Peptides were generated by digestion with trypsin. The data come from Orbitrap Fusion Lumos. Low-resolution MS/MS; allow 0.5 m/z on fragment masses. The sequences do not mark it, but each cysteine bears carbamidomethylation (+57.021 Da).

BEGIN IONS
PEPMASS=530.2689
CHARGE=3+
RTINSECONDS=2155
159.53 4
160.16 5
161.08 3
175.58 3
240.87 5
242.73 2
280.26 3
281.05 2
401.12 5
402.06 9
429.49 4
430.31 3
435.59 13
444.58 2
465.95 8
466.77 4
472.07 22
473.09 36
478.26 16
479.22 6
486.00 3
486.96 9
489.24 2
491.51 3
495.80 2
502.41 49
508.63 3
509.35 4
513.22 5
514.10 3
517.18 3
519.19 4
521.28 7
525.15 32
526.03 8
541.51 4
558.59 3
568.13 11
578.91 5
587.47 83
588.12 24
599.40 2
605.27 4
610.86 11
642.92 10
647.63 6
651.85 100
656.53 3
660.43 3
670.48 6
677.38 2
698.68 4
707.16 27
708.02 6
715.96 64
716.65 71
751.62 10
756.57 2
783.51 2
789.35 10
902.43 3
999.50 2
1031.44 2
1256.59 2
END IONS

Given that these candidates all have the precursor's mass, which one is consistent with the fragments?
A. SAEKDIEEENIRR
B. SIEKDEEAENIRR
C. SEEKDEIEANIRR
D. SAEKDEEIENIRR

D, that is, SAEKDEEIENIRR. Tally of matched b and y ions: 11 for A, 8 for B, 6 for C and 13 for D.

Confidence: very high, 99%
Ion assignments:
- 513.22: b5-18
- 587.47: y9^2+
- 660.43: b6
- 715.96: y11^2+
- 751.62: y12^2+
- 789.35: b7
- 902.43: b8
- 1031.44: b9